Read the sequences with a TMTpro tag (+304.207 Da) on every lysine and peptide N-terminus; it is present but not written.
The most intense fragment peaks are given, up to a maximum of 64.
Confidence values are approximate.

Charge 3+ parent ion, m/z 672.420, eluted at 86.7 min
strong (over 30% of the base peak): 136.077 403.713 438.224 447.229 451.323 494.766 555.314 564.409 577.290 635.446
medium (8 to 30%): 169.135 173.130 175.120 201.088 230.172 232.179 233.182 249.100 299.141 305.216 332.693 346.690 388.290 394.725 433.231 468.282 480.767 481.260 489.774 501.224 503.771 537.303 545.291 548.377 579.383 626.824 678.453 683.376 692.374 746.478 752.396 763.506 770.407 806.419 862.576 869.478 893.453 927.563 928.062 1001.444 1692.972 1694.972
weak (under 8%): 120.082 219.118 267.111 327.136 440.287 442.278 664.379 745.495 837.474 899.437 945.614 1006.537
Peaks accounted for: y1 +K at 451.323, y4 +EQE at 837.474, intact tag at 305.216
Rank 1: KLQSLEQEK
Match confidence: about even, 50%
Measured neutral mass: 2014.238 Da

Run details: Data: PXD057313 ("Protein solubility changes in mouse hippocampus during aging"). The sample was taken from Mus musculus. Sample conditions: run type: fraction series; material: hippocampus; fraction: 8. Protein digestion was performed with trypsin. The instrument was Orbitrap Exploris 480, and the fragmentation method was HCD.